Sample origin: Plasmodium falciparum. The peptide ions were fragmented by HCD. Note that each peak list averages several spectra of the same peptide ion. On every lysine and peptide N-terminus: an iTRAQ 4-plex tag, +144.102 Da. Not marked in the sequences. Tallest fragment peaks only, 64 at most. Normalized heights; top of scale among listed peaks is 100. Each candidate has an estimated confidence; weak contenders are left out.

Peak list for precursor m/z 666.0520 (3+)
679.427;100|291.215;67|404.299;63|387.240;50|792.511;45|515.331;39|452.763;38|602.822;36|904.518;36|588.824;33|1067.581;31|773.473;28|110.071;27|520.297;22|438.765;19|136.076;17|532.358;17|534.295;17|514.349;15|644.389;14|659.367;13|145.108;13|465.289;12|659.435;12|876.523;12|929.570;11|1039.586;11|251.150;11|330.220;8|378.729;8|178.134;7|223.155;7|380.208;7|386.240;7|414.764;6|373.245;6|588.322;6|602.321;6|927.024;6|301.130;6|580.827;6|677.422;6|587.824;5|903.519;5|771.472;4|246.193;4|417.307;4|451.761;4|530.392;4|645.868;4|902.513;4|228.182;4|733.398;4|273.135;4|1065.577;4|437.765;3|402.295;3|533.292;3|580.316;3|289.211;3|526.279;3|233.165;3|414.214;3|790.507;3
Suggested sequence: KLENMYHLFQLK - very high
PTMs: only the fixed ones; Formula: C85[13C]9H150N21[15N]3O21S; Calculated mass: 1995.1341 Da; Intensity explained: 78%; Bond coverage: 11 of 11
Fragment annotation:
ion	m/z
Imm-H	110.071
Imm-Y	136.076
cleaved tag	145.108
internal HL-CO	223.155
internal HL	251.150
internal YH-CO	273.135
y1	291.215
internal YH	301.130
b3++	330.220
b4-NH3++	378.729
b4++	387.240
y2	404.299
internal YHL	414.214
b1	417.307
b5++	452.763
y6++	465.289
y3-H2O	514.349
y3-NH3	515.331
internal HLFQ	526.279
b2	530.392
y3	532.358
b6++	534.295
b7++	602.822
b8++	659.367
b3	659.435
y4	679.427
b4	773.473
y5	792.511
a5	876.523
b5	904.518
y6	929.570
a6	1039.586
b6	1067.581